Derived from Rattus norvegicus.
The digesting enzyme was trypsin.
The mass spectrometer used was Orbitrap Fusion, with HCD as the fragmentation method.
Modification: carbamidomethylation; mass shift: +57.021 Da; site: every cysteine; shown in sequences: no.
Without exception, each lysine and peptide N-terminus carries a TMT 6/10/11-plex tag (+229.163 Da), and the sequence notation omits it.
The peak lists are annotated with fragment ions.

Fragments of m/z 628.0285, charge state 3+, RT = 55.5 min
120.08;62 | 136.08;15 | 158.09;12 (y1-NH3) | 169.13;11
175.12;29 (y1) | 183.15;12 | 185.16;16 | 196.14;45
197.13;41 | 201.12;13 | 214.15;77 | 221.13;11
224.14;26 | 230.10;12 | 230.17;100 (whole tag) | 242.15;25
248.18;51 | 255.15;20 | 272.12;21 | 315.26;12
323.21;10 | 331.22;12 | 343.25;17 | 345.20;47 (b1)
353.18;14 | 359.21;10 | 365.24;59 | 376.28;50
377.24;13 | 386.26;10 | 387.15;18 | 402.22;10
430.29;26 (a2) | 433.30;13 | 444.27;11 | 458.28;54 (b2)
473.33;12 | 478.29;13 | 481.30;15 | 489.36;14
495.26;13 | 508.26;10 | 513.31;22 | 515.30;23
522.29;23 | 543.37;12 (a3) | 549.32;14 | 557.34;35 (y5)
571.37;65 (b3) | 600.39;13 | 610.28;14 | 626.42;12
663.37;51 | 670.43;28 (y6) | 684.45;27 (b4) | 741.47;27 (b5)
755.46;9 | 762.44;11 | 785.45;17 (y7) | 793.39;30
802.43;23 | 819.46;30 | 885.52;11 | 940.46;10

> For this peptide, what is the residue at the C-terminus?
Residue: arginine (R).

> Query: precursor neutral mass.
The neutral mass is 1881.064 Da, from (m/z − 1.00728) × 3.

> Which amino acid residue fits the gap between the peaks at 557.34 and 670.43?
The separation is 113.09, consistent with leucine or isoleucine (L/I) at residue mass 113.08.

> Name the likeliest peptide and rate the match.
DLLLGPCVDLPLTAR (confidence 0.99)

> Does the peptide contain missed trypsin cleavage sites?
No site was missed.

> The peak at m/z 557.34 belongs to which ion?
The peak at m/z 557.34 is y5: the last 5 residues (PLTAR), charge 1+.

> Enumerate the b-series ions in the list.
b1, b2, b3, b4 and b5.